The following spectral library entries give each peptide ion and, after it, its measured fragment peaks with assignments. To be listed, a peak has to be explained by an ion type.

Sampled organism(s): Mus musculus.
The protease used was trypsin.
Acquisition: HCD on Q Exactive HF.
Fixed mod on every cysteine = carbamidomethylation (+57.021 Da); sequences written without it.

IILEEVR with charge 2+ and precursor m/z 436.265
- 158.093/2.8 <y1-NH3>
- 175.119/18.1 <y1>
- 199.181/67.0 <a2>
- 215.138/2.5 <int(LE-CO)>
- 227.175/26.8 <b2>
- 243.134/3.9 <int(LE)>
- 257.162/2.6 <y2-NH3>
- 274.188/18.4 <y2>
- 323.183/1.6 <y5++>
- 372.175/2.4 <int(LEE)>
- 386.203/1.6 <y3-NH3>
- 403.230/13.3 <y3>
- 514.263/3.1 <y4-H2O>
- 532.273/29.8 <y4>
- 627.344/1.2 <y5-H2O>
- 628.330/2.2 <y5-NH3>
- 645.358/100.0 <y5>
- 758.441/26.5 <y6>
Certainty: near certain

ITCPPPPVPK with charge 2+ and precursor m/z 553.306
- 147.113/13.7 <y1>
- 187.144/14.6 <a2>
- 195.112/3.8 <int(PP)>
- 197.129/12.1 <b2-H2O>
- 215.139/10.6 <b2>
- 226.155/4.1 <y2-H2O>
- 230.096/6.8 <int(CP-CO)>
- 234.092/3.5 <int(TC-CO)>
- 244.075/3.8 <int(TC-H2O)>
- 244.166/26.6 <y2>
- 258.090/3.3 <int(CP)>
- 262.086/8.4 <int(TC)>
- 269.174/1.7 <y5++>
- 294.181/7.5 <int(PPV)>
- 317.700/11.8 <y6++>
- 343.234/1.4 <y3>
- 355.145/3.3 <int(CPP)>
- 357.159/23.2 <b3-H2O>
- 366.226/24.8 <y7++>
- 391.234/12.0 <int(PPPV)>
- 440.285/4.2 <y4>
- 446.241/8.3 <y8++>
- 452.198/1.5 <int(CPPP)>
- 488.288/14.4 <int(PPPPV)>
- 537.339/42.0 <y5>
- 634.392/52.6 <y6>
- 648.313/5.3 <b6-H2O>
- 731.445/100.0 <y7>
- 874.456/1.7 <y8-NH3>
- 891.479/12.7 <y8>
- 992.530/3.1 <y9>
Certainty: near certain

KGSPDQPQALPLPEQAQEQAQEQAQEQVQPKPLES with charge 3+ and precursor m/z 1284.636
- 183.149/5.8 <int(LP-CO)>
- 200.103/5.5 <int(QA)>
- 211.144/8.0 <int(LP)>
- 226.155/17.3 <int(PK)>
- 227.102/3.6 <int(PE)>
- 258.108/6.6 <int(EQ)>
- 273.156/3.8 <b3>
- 311.134/4.2 <int(EQA-H2O)>
- 329.145/3.5 <int(EQA)>
- 340.186/7.2 <int(LPE)>
- 354.215/3.7 <int(QPK)>
- 355.161/12.6 <int(PEQ)>
- 386.166/4.7 <int(QEQ)>
- 410.240/4.1 <int(PQAL)>
- 426.198/5.9 <int(PEQA)>
- 445.229/38.8 <y4>
- 457.204/7.7 <int(EQAQ)>
- 485.238/9.6 <b5>
- 554.256/8.1 <int(PEQAQ)>
- 565.335/9.6 <int(PKPLE)>
- 573.323/9.1 <y5>
- 596.268/6.3 <b6-NH3>
- 613.294/20.0 <b6>
- 636.338/3.5 <int(PLPEQA)>
- 670.377/69.4 <y6>
- 683.296/6.7 <int(PEQAQE)>
- 780.426/11.6 <y7-H2O>
- 781.413/29.0 <y7-NH3>
- 798.436/15.5 <y7>
- 838.410/9.4 <b8>
- 897.512/8.3 <y8>
- 909.444/22.1 <b9>
- 994.531/7.5 <a10>
- 1004.512/6.1 <b10-H2O>
- 1005.505/8.3 <b10-NH3>
- 1008.543/5.2 <y9-NH3>
- 1022.525/100.0 <b10>
- 1025.562/11.0 <y9>
- 1119.577/3.7 <b11>
- 1154.606/13.2 <y10>
- 1204.666/5.4 <a12>
- 1215.634/4.5 <b12-NH3>
- 1232.665/69.2 <b12>
- 1265.646/4.0 <y11-NH3>
- 1282.665/12.6 <y11>
- 1310.634/6.3 <y23++>
- 1311.130/12.3 <y23++ M+1>
- 1349.646/4.6 <b25++>
- 1353.702/17.5 <y12>
- 1415.704/5.5 <y25++>
- 1416.202/10.8 <y25++ M+1>
- 1458.755/7.5 <b14>
- 1464.734/6.3 <y13-NH3>
- 1481.760/12.4 <y13>
- 1586.830/6.8 <b15>
- 1610.806/13.3 <y14>
- 1657.865/7.3 <b16>
- 1721.847/4.3 <y15-NH3>
- 1738.876/8.6 <y15>
- 1785.934/5.1 <b17>
- 1809.908/10.6 <y16>
- 1914.953/4.8 <b18>
- 1937.948/5.1 <y17>
- 2067.022/4.2 <y18>
Certainty: near certain

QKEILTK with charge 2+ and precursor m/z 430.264
- 147.113/65.1 <y1>
- 230.150/17.3 <y2-H2O>
- 239.150/12.9 <b2-H2O>
- 240.134/19.1 <b2-NH3>
- 248.160/57.4 <y2>
- 257.161/16.0 <b2>
- 361.244/19.1 <y3>
- 369.177/17.4 <b3-NH3>
- 421.261/86.7 <precursor-H2O++>
- 421.756/100.0 <precursor-NH3++>
- 474.332/11.3 <y4>
- 481.281/10.8 <b4-H2O>
- 482.260/15.5 <b4-NH3>
- 585.365/10.5 <y5-H2O>
- 594.363/14.3 <b5-H2O>
- 603.372/27.1 <y5>
- 731.472/6.4 <y6>
Certainty: near certain

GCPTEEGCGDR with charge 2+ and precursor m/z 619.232
- 158.093/1.1 <y1-NH3>
- 171.113/11.8 <int(PT-CO)>
- 175.119/15.6 <y1>
- 181.097/3.6 <int(PT-H2O)>
- 190.065/13.5 <a2>
- 199.108/12.8 <int(PT)>
- 213.088/1.2 <int(TE-H2O)>
- 218.059/24.3 <b2>
- 231.098/1.7 <int(TE)>
- 290.147/1.4 <y2>
- 310.140/6.3 <int(PTE-H2O)>
- 328.151/3.0 <int(PTE)>
- 347.166/3.5 <y3>
- 457.193/3.3 <int(PTEE)>
- 501.699/5.4 <y9-H2O++>
- 507.201/2.5 <y4>
- 510.706/54.8 <y9++>
- 564.219/21.8 <y5>
- 590.726/1.4 <y10++>
- 675.248/1.5 <y6-H2O>
- 693.262/24.7 <y6>
- 804.296/2.7 <y7-H2O>
- 822.305/35.6 <y7>
- 905.343/3.0 <y8-H2O>
- 923.352/37.3 <y8>
- 1002.398/8.9 <y9-H2O>
- 1003.388/5.1 <y9-NH3>
- 1020.405/100.0 <y9>
Certainty: near certain